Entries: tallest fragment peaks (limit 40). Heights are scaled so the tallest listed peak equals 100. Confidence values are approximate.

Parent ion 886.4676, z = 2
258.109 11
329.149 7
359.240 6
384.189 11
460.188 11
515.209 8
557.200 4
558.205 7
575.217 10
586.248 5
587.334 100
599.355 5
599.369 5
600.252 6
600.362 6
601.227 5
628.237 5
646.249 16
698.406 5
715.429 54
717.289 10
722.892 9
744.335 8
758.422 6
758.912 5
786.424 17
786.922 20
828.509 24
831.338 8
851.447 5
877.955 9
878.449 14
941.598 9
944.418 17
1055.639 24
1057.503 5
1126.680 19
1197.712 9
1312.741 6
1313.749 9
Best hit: AEGAMDAANLLKPMLAR (confidence 99%)
Formula: C75H130N22O23S2; Theoretical neutral mass: 1770.9121 Da; Precursor error: +4.8 ppm; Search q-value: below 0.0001; Measured neutral mass: 1770.921 Da; Residues the ladder does not order: A1-E2, P13-M14, L15-R17
Fragment assignments:
258.11,b3+
329.15,b4+
359.24,y3+
460.19,b5+
557.20,b6-H2O+
575.22,b6+
587.33,y5+
599.36,y11++
628.24,b7-H2O+
646.25,b7+
698.41,y6-NH3+
715.43,y6+
717.29,b8+
786.42,y15++
786.92,y15++ M+1
828.51,y7+
831.34,b9+
877.96,prec-NH3++
878.45,prec-NH3++ M+1
941.60,y8+
944.42,b10+
1055.64,y9+
1057.50,b11+
1126.68,y10+
1197.71,y11+
1312.74,y12+
1313.75,y12+ M+1

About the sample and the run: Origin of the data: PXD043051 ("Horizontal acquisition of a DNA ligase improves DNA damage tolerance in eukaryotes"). Sample species: Adineta vaga. Sample details: material: whole animal soluble protein extract. Proteolysis: trypsin. MS used: timsTOF Pro.